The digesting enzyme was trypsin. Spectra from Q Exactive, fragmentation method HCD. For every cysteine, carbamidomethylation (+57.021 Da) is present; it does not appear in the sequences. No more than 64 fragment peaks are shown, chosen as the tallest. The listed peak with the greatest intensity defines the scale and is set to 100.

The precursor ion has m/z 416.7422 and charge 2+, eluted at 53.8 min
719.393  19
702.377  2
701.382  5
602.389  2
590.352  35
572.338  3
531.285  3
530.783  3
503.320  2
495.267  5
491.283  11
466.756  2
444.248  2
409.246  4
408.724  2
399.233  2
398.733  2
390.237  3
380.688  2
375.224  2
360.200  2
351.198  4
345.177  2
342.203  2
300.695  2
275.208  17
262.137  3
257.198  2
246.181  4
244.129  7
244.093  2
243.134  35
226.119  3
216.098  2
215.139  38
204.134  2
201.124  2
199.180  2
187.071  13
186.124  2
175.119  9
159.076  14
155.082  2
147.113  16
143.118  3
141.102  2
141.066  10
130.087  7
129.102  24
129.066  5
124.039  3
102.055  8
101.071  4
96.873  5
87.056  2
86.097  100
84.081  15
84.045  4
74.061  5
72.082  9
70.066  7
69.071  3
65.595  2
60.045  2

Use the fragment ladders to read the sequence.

The precursor appears at m/z 416.7422 with charge 2+; its neutral mass is 831.470 Da.

y ions, from the C-terminus, starting at water plus a proton (19.018):
y1 147.113: +128.095 = K
y2 275.208: +128.095 = K
y3 390.237: +115.029 = D
y4 491.283: +101.046 = T
y5 590.352: +99.069 = V
y6 719.393: +129.041 = E
Step from the last y ion to MH+: 113.08 = L/I

The b ladder begins at 1.007 (a proton) and is read from the N-terminus:
b2 243.134: +242.127 = possibly E + L/I, or K + N (order not shown)
b3 342.203: +99.069 = V

So the match is IEVTDKK, and its mass works out to 831.470 Da. Caveat: nothing in these steps tells L from I.

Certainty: 99%
Matched peaks:
mz,ion
86.097,imm(L/I)
215.139,a2
243.134,b2
590.352,y5
129.102,y1-H2O
719.393,y6
275.208,y2
147.113,y1
84.081,imm(K-NH3)
491.283,y4
72.082,imm(V)
102.055,imm(E)
244.129,internal-DK
130.087,y1-NH3
74.061,imm(T)
701.382,y6-H2O
84.045,imm(E-H2O)
351.198,y6-H2O^2+
572.338,y5-H2O
390.237,y3
257.198,y2-H2O
444.248,internal-VTDK
360.200,y6^2+
345.177,internal-TDK
201.124,internal-VT
342.203,b3